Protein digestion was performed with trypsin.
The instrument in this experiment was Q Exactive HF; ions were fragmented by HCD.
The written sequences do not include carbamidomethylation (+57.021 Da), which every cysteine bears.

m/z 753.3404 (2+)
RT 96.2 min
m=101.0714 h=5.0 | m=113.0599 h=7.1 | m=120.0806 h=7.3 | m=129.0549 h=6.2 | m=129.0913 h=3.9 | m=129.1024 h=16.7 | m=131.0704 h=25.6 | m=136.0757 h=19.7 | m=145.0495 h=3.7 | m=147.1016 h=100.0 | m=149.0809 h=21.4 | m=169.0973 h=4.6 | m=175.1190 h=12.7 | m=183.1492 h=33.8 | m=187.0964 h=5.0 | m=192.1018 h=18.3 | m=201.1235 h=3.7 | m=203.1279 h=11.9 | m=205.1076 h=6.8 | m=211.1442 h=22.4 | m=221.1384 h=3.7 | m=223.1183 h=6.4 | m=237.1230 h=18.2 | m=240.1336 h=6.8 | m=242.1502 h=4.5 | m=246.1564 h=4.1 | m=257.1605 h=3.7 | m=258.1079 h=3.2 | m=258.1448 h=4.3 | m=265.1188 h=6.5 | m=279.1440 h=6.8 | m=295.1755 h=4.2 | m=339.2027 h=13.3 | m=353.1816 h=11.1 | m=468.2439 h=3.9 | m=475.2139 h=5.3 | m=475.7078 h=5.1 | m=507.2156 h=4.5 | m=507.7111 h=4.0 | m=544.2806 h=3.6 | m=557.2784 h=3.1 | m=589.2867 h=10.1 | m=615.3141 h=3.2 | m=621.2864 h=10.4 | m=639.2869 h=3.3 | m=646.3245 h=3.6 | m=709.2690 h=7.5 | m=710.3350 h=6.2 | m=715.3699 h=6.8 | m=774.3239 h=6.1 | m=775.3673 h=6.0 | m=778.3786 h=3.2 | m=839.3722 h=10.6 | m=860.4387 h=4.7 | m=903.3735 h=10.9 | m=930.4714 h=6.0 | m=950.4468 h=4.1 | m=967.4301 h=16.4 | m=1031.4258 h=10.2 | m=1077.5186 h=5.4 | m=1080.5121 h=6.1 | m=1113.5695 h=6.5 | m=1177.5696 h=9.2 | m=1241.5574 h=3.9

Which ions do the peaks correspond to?
immonium Q = 101.0714, immonium Y = 136.0757, y1 = 175.1190, a2 = 237.1230, y2 = 246.1564, b2 = 265.1188, y8-18(2+) = 507.2156, y8-17(2+) = 507.7111, y10-64(2+) = 589.2867, y10(2+) = 621.2864, y6 = 774.3239, y7-64 = 839.3722, y7 = 903.3735, b8 = 950.4468, y8-64 = 967.4301, y8 = 1031.4258, y9-64 = 1080.5121, y10-64 = 1177.5696, y10 = 1241.5574

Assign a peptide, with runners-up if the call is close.
YTPLQEAM(+15.99)M(+15.99)YAR
Confidence: firm

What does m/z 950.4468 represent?
The ion observed at m/z 950.4468 is b8. It represents the first 8 residues (YTPLQEAM), charge 1+.